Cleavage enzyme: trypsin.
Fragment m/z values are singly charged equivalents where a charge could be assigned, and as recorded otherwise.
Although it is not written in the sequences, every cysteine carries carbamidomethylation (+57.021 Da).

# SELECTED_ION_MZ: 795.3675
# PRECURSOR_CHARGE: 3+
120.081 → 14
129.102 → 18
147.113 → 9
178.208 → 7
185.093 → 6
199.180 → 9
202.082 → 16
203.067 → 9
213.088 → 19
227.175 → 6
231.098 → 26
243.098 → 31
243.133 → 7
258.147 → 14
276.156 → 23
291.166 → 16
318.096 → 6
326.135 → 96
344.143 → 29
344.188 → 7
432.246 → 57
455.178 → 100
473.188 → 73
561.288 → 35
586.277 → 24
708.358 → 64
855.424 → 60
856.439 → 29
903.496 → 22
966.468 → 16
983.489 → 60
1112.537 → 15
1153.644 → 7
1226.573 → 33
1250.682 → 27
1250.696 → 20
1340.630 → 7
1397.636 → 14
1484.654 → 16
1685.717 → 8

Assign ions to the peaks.
455.178 [b4-H2O] | 326.135 [b3-H2O] | 473.188 [b4] | 708.358 [y6] | 983.489 [y8] | 855.424 [y7] | 432.246 [y4] | 561.288 [y5] | 1226.573 [y10] | 243.098 [b2] | 344.143 [b3] | 231.098 [internal ET] | 586.277 [b5] | 276.156 [y2] | 213.088 [internal ET-H2O] | 129.102 [y1-H2O] | 966.468 [y8-NH3] | 1484.654 [y13] | 202.082 [internal SN] | 1112.537 [y9] | 258.147 [y2-H2O] | 120.081 [immonium F] | 1397.636 [y12] | 199.180 [internal II-CO] | 147.113 [y1] | 243.133 [internal EI] | 1340.630 [y11] | 227.175 [internal II]

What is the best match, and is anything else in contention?
(ac)-AETEIISNSGNNEQFFEGVEK [0.99]

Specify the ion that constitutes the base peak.
The ion b4-H2O gives the peak at m/z 455.178; it corresponds to the first 4 residues (AETE), charge 1+ after loss of water.